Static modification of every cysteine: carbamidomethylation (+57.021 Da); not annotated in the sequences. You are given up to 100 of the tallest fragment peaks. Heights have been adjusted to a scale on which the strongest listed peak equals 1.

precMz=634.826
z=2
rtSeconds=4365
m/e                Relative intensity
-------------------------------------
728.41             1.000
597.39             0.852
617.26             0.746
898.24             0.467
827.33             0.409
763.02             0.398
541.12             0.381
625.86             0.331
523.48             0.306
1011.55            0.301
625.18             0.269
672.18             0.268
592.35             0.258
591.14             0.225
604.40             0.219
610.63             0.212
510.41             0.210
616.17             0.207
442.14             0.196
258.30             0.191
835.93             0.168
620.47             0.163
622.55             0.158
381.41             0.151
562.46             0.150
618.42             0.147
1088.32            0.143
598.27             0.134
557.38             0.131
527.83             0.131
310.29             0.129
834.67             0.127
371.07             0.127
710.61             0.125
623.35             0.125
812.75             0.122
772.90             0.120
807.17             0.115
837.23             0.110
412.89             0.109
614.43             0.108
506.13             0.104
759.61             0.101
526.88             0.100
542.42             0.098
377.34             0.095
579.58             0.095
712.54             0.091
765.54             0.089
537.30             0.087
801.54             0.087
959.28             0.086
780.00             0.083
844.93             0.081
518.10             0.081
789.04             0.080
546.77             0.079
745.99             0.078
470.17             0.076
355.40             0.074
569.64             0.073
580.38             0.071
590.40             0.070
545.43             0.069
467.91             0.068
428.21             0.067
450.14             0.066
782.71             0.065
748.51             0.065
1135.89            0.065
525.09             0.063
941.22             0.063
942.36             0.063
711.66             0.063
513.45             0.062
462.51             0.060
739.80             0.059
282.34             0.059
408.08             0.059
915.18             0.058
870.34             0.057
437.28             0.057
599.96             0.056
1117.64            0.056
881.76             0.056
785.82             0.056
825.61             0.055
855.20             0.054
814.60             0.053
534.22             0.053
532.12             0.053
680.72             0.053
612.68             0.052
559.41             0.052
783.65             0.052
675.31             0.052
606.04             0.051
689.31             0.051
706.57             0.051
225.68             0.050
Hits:
  AWIAVMSEAER[Label:13C(6)] | near certain, 99%
PTMs: a heavy SILAC label on R11
Cleavages seen: 8 of 10
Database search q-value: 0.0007
Source protein: Protein kinase C and casein kinase substrate in neurons protein 2 (Pacsin2, Q9WVE8)
Position in protein: 82-92
Species: Mus musculus
Annotated peaks: y2 310.29 | y3 381.41 | y4 510.41 | y5 597.39 | y6 728.41 | y7 827.33 | y8 898.24 | y9 1011.55 | b2 258.30 | b3 371.07 | b4 442.14 | b5 541.12 | b6 672.18 | b7 759.61 | b8-H2O 870.34 | precursor-H2O 2+ 625.86 | y5 13C 598.27

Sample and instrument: The sample analysed here came from Mus musculus. Sample details: strain: TtT/GF; material: cultured cells; silac mix: vehicle (light) and SB431542 TGFβ receptor I inhibitor (heavy); fraction: fraction 5. Peptides were produced with trypsin as the protease. MS instrument: LTQ Orbitrap. MS2 resolution: low (0.5 m/z tolerance).